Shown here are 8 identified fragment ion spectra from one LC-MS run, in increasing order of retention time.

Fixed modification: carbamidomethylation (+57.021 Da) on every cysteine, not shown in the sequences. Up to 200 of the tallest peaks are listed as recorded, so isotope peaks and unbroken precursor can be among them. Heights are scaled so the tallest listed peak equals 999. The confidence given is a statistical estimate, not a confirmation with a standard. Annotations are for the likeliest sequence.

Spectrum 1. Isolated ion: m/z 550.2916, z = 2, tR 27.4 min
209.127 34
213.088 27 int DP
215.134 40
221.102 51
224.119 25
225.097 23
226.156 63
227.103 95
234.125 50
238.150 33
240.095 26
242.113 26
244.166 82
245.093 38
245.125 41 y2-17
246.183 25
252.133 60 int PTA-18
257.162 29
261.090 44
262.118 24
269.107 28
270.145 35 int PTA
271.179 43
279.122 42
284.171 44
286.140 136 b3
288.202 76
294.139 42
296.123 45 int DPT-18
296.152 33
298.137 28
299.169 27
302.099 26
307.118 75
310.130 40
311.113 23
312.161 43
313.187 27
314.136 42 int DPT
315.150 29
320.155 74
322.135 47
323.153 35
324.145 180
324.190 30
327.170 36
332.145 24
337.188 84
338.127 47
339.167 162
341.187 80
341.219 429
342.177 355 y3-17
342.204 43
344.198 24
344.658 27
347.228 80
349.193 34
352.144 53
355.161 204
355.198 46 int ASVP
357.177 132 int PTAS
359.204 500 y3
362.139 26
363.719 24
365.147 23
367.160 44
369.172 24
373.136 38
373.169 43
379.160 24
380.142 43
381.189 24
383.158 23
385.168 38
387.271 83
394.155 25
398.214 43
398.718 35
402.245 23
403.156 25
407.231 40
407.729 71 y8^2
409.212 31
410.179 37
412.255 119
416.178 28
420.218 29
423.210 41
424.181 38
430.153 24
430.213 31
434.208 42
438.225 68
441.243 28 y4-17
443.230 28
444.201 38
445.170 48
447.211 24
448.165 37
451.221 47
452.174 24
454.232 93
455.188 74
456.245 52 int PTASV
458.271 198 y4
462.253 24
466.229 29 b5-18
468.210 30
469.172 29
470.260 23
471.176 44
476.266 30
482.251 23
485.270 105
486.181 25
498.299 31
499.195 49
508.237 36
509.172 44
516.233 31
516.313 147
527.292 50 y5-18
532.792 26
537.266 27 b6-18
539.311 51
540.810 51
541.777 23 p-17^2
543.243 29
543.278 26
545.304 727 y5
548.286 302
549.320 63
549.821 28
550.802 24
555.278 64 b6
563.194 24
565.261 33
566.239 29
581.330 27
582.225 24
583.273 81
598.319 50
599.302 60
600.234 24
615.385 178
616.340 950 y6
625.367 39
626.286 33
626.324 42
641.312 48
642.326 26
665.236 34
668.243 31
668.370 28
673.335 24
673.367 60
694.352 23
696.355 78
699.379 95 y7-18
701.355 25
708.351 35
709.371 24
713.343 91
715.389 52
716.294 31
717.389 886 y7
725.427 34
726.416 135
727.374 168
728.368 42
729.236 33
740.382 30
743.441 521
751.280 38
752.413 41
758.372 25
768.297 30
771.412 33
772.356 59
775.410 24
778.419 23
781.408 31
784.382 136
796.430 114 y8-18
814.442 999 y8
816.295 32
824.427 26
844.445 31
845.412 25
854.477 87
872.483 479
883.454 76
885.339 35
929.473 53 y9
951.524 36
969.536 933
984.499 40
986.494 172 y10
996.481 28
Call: LGDPTASVPSR, near certain
Calculated monoisotopic mass: 1098.5669 Da
Observed mass: 1098.569 Da

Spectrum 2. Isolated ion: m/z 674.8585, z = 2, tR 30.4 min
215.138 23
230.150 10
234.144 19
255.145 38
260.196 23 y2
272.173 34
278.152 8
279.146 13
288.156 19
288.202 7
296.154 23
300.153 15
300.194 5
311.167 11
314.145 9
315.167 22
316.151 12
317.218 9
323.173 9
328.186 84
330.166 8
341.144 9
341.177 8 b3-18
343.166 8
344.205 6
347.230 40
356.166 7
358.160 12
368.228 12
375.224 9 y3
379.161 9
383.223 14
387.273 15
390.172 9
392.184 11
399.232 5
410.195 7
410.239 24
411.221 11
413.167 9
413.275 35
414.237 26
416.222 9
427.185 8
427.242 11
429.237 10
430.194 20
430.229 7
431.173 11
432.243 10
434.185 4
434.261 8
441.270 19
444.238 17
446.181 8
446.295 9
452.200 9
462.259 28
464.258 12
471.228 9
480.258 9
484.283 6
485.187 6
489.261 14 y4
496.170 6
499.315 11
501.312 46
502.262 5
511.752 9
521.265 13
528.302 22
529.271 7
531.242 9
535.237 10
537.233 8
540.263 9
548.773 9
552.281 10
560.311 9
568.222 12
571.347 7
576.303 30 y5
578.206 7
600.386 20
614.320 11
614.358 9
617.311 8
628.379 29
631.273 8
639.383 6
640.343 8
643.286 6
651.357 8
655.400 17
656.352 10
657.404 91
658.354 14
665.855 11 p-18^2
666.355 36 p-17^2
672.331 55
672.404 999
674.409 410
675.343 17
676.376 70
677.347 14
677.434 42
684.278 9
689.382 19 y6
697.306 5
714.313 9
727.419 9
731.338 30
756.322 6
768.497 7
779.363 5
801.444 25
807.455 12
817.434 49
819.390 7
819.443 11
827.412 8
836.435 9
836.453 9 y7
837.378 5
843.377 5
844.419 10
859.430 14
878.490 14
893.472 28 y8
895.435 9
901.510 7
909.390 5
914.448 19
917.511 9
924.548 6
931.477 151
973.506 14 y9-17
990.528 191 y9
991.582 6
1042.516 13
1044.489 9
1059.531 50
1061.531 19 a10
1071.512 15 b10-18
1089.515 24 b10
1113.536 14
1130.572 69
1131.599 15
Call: ETKPGFLSNDLK, very likely
Calculated monoisotopic mass: 1347.7034 Da
Observed mass: 1347.702 Da

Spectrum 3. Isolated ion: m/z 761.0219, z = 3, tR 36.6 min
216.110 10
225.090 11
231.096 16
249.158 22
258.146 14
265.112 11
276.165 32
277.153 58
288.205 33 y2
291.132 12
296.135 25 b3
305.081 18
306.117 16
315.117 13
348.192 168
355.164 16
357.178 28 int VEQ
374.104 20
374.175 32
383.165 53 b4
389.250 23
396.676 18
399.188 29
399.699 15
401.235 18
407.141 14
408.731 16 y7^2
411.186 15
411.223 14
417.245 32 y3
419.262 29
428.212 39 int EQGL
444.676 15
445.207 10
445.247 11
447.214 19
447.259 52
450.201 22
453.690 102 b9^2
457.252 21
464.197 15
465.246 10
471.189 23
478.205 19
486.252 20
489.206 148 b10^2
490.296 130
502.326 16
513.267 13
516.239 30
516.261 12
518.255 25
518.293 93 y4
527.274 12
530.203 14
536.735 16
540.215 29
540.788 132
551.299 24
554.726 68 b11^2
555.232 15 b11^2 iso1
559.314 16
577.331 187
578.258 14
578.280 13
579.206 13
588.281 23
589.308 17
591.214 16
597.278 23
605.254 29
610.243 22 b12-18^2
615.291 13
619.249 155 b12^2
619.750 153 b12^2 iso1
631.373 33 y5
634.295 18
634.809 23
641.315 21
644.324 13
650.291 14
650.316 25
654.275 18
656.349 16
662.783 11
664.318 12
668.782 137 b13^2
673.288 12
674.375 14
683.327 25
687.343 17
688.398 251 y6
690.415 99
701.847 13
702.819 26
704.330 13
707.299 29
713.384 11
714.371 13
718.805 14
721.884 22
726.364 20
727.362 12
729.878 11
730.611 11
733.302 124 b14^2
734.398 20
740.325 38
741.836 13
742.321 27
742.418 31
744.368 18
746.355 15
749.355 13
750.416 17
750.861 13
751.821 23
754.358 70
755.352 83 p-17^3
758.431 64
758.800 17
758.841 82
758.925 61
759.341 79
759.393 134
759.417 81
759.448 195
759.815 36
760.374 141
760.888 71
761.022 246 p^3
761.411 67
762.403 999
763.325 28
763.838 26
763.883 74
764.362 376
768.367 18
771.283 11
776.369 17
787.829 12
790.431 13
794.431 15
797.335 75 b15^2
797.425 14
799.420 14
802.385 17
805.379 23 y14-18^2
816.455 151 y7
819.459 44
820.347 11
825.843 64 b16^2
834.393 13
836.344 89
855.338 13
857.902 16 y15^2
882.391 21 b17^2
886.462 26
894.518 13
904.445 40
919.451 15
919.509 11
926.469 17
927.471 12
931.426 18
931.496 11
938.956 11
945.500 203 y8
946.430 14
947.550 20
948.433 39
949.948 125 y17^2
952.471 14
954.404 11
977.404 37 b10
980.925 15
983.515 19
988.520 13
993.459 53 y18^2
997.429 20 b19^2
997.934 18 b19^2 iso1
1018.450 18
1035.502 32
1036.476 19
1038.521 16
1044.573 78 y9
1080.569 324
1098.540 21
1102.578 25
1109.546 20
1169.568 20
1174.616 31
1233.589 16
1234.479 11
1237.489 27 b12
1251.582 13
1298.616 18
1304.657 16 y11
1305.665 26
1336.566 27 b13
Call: SAHSPSSHDAMEVEQGLTELR, near certain
Calculated monoisotopic mass: 2280.0441 Da
Observed mass: 2280.044 Da

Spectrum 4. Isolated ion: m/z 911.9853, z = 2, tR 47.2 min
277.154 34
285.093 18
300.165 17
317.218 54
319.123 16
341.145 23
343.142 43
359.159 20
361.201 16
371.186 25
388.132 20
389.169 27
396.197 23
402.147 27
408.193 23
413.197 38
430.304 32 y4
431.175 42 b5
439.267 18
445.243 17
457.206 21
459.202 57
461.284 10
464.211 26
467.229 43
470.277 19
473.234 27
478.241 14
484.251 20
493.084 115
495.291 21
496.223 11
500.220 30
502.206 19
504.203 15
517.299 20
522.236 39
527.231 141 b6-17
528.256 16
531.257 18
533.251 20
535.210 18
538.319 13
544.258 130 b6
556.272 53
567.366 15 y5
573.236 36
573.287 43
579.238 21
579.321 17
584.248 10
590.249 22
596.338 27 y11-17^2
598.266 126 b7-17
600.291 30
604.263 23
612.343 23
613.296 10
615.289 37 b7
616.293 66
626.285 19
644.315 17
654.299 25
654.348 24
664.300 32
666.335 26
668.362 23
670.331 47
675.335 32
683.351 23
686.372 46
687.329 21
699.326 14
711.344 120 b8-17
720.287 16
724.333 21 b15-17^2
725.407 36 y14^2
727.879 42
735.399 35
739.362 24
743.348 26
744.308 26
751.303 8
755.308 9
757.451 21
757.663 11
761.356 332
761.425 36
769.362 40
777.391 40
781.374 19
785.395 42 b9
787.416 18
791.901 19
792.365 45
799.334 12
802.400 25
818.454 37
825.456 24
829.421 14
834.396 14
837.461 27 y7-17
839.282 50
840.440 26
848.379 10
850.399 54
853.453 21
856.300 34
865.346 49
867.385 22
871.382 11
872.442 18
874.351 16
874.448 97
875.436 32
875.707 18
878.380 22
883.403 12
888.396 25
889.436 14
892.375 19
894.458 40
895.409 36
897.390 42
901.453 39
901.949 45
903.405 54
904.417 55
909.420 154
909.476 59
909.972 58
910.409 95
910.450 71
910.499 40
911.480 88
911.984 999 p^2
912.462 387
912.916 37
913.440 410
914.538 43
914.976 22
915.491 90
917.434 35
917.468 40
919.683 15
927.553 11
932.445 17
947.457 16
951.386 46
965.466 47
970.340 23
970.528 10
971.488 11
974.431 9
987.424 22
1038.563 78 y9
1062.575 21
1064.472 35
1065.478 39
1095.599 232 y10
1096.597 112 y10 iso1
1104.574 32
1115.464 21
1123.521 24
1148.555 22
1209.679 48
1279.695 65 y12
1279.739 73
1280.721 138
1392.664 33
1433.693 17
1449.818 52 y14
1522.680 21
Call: MGNAGIAIGPSTWHALVK, very likely
Calculated monoisotopic mass: 1821.9560 Da
Observed mass: 1821.956 Da

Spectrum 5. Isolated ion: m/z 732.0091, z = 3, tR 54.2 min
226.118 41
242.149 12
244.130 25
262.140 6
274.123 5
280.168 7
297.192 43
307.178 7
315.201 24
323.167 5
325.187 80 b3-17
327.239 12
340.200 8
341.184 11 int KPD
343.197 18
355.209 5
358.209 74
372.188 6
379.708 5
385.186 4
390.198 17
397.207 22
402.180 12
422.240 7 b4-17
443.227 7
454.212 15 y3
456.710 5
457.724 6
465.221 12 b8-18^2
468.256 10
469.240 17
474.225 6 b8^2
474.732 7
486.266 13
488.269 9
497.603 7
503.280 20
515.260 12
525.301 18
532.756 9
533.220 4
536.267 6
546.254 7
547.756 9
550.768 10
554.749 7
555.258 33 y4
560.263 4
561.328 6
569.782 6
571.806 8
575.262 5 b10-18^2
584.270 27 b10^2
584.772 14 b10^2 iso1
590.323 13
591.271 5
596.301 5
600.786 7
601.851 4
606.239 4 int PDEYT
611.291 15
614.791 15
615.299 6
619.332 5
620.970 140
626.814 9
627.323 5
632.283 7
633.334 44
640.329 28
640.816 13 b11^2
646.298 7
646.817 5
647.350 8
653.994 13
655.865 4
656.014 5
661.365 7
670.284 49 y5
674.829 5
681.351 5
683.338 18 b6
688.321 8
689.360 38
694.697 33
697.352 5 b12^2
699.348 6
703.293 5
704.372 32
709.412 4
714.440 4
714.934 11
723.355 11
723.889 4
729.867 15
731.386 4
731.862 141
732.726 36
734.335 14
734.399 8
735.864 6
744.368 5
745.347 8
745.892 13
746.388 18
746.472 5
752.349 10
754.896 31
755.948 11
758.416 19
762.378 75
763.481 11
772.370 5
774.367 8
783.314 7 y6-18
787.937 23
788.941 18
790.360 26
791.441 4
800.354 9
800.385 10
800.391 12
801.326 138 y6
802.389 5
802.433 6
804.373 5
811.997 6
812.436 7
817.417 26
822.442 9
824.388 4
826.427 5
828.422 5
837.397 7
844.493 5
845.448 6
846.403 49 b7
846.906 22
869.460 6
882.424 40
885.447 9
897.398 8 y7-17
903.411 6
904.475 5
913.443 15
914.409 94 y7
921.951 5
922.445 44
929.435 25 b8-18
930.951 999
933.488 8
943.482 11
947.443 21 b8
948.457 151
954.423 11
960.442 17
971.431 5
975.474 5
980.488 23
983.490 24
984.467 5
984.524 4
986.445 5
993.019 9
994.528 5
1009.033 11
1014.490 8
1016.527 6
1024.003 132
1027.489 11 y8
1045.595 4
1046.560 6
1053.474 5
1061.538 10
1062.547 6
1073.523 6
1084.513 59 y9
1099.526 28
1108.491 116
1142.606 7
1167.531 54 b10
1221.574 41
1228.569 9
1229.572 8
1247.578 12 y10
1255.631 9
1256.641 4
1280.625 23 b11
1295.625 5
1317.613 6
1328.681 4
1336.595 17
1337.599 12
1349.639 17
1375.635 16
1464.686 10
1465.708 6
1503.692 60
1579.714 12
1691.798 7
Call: NVKPDEYTYGLLMDTCFK, near certain
Calculated monoisotopic mass: 2193.0122 Da
Observed mass: 2193.005 Da

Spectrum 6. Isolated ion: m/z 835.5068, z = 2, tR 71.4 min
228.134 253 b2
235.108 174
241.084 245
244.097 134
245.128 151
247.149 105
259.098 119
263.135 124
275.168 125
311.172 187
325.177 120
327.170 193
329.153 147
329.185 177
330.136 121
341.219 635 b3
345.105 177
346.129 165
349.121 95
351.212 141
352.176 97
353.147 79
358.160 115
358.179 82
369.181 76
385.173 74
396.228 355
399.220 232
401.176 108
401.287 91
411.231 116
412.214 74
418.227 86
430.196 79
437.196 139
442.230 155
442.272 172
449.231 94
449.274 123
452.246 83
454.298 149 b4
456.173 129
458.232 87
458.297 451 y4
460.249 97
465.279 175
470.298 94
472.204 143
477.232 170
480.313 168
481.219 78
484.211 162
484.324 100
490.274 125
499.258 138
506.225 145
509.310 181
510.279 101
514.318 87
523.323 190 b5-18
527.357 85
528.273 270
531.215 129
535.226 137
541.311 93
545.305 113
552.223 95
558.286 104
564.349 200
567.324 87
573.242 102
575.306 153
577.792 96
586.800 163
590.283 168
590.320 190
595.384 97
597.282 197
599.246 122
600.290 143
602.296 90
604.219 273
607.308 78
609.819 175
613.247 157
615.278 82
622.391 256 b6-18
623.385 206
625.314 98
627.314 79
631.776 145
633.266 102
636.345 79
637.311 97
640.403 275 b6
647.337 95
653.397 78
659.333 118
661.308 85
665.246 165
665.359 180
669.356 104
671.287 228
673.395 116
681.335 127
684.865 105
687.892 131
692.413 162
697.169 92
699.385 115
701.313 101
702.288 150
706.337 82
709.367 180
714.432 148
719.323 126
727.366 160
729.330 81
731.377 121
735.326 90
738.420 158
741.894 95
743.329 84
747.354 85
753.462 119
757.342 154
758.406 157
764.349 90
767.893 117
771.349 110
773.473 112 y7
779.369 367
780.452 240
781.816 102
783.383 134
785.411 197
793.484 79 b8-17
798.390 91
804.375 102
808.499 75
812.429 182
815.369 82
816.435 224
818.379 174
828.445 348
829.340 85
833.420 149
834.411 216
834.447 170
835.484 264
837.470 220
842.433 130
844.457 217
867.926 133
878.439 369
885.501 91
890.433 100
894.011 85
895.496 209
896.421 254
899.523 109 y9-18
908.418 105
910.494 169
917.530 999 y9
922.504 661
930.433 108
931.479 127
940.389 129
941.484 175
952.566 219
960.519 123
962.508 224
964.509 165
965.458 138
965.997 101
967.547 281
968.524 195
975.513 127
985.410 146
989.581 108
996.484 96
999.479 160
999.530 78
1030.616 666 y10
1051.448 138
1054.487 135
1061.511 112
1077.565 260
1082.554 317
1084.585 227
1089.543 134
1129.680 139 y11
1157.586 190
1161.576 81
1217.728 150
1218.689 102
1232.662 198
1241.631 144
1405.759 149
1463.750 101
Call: NILLSVLGSTLTPITK, very likely
Calculated monoisotopic mass: 1669.0026 Da
Observed mass: 1668.999 Da

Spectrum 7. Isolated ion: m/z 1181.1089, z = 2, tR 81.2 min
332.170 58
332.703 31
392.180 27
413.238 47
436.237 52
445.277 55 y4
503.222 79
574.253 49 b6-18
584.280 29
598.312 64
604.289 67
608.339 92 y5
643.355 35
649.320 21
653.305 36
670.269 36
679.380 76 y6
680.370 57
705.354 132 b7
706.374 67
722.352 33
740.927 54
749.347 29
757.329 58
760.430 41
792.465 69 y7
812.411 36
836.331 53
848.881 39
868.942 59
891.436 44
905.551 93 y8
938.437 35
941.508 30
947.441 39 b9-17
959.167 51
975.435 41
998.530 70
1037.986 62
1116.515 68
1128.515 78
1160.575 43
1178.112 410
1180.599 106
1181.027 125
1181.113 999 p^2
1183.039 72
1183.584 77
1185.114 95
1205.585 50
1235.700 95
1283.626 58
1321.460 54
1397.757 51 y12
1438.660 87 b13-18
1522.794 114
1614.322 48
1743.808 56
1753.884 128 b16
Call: ASYAAQLMQYETVLLAYINAK, very likely
Calculated monoisotopic mass: 2360.2086 Da
Observed mass: 2360.203 Da

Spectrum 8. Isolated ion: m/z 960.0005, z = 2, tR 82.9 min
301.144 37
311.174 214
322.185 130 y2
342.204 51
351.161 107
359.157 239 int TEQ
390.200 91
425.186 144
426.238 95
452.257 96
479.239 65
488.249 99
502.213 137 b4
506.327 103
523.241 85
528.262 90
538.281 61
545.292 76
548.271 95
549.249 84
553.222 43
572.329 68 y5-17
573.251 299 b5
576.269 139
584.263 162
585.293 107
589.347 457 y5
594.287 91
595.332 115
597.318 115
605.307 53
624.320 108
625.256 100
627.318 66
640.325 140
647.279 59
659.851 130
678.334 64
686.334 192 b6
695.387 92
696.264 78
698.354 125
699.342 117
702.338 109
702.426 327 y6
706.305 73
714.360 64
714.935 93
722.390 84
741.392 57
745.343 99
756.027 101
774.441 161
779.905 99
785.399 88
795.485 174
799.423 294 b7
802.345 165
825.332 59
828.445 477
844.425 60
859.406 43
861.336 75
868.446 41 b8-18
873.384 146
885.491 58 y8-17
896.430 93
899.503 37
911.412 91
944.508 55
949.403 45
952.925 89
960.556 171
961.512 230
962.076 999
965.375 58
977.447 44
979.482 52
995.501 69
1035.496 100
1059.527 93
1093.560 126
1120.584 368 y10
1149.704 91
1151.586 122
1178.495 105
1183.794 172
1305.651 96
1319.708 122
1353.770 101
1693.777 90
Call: (+42.01)-TTEQALLSMEALPLGFR, very likely
Calculated monoisotopic mass: 1917.9870 Da
Observed mass: 1917.986 Da

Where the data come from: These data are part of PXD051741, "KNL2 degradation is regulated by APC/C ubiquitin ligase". Sampled organism(s): Arabidopsis thaliana. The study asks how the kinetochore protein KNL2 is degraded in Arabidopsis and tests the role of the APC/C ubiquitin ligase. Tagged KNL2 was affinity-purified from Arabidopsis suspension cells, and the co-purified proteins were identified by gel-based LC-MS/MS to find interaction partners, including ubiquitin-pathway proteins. Sample details: extract: IgG bead affinity purification, in-gel tryptic digest. Peptides were produced with trypsin as the protease. Instrument of acquisition: maXis.